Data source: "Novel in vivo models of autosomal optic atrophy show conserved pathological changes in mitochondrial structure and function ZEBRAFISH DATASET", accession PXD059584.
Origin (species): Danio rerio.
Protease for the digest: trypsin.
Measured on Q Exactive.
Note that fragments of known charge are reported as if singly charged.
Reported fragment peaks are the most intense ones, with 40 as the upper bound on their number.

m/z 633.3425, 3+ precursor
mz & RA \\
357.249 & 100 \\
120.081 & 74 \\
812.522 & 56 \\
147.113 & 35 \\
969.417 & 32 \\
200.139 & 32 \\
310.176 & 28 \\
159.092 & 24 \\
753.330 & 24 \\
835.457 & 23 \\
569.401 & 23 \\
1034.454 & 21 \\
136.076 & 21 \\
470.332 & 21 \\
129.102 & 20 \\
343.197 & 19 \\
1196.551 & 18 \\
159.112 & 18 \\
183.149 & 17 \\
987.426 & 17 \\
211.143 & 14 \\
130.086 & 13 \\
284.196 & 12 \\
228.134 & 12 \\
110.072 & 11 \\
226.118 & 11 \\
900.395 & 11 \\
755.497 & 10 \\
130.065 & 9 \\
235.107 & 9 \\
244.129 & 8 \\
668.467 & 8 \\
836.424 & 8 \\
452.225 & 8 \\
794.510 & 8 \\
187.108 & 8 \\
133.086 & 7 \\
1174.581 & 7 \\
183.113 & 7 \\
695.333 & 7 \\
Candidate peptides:
* LSHNWDFSVGSVVIPIK: very high, 99%
Monoisotopic mass: 1897.0098 Da
Error: -2.2 ppm
Bonds covered: 11 of 16
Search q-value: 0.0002
Source protein: Extended synaptotagmin-1 isoform X1 (esyt1b, A0A8N7T8M6)
Taxon: Danio rerio
Peak identities:
  147.113 y1
  357.249 y3
  470.332 y4
  569.401 y5
  668.467 y6
  755.497 y7
  812.522 y8
  452.225 b4
  753.330 b6
  900.395 b7
  987.426 b8
  129.102 y1-H2O
  130.086 y1-NH3
  794.510 y8-H2O
  183.113 b2-H2O
  969.417 b8-H2O
  159.112 internal-SV-CO
  183.149 internal-IP-CO
  187.108 internal-SV
  211.143 internal-IP
  226.118 internal-SVG-H2O
  235.107 internal-FS
  244.129 internal-SVG
  343.197 internal-VGSV
  110.072 H immonium
  120.081 F immonium
  159.092 W immonium